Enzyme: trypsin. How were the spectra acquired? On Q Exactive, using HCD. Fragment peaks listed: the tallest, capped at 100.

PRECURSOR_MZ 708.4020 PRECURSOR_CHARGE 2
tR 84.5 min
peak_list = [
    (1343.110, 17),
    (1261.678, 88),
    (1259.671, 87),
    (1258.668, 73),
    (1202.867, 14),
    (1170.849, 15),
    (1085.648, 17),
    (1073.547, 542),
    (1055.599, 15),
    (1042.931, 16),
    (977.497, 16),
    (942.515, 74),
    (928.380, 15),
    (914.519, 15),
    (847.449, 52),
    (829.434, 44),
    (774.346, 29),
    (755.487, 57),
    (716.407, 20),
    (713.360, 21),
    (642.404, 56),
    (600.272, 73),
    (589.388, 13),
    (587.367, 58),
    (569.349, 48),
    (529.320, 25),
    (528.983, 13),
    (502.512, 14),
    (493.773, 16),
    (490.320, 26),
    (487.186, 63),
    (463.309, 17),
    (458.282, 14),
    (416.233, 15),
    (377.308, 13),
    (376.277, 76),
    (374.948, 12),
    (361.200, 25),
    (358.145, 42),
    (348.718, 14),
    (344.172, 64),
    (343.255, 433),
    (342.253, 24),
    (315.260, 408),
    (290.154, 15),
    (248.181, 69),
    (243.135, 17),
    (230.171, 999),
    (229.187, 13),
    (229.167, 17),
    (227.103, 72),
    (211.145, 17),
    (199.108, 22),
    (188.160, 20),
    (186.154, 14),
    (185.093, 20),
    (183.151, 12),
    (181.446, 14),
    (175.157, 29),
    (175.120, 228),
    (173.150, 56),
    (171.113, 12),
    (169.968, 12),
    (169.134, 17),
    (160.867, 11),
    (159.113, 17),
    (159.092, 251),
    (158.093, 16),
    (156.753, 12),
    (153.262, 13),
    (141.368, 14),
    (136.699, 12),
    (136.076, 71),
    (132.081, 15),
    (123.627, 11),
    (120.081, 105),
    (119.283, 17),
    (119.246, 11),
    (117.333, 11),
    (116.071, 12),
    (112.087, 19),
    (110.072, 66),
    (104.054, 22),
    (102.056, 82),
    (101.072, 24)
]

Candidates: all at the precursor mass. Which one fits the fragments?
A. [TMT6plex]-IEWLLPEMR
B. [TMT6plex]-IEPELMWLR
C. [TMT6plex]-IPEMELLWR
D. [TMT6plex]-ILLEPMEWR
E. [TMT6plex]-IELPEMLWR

The answer is C. Count of matched b and y ions: 3 for A, 6 for B, 11 for C, 5 for D and 6 for E.

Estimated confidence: 99%
Marked peaks: 102.056: immonium E; 104.054: immonium M; 112.087: immonium R-NH3; 158.093: y(1)-NH3; 159.092: immonium W; 175.120: y(1); 199.108: int. PE-CO; 227.103: int. PE; 230.171: tag ion; 243.135: int. EL; 315.260: a(1); 343.255: b(1); 344.172: y(2)-NH3; 358.145: int. PEM; 361.200: y(2); 487.186: int. PEME; 569.349: b(3); 587.367: y(4); 600.272: int. PEMEL; 713.360: int. PEMELL; 716.407: y(5); 829.434: b(5); 847.449: y(6); 914.519: a(6); 942.515: b(6); 1055.599: b(7); 1073.547: y(8)